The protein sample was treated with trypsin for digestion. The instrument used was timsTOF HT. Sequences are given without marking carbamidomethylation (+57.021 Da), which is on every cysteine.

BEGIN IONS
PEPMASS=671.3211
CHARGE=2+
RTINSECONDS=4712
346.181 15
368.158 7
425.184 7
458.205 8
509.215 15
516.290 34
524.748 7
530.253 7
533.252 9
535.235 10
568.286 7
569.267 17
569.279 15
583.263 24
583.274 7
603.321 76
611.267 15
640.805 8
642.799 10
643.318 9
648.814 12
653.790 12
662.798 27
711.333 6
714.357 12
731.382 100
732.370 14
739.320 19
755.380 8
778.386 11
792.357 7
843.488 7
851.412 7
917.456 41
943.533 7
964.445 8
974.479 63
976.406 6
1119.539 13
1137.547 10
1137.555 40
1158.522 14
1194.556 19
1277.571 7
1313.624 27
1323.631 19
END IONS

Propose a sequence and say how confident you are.
GFYGWQSGLGNR
Match probability: 0.99

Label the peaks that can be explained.
346.181 y3+, 368.158 b3+, 425.184 b4+, 516.290 y5+, 569.279 y10++, 583.263 a5+, 603.321 y6+, 611.267 b5+, 642.799 y11++, 662.798 precursor-NH3++, 714.357 y7-NH3+, 731.382 y7+, 739.320 b6+, 917.456 y8+, 974.479 y9+, 1119.539 y10-H2O+, 1137.547 y10+

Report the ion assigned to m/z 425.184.
The peak at m/z 425.184 is the ion b4+, which here means the first 4 residues (GFYG), charge 1+.

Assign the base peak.
m/z 731.382 is identified as y7+, representing the last 7 residues (QSGLGNR), charge 1+.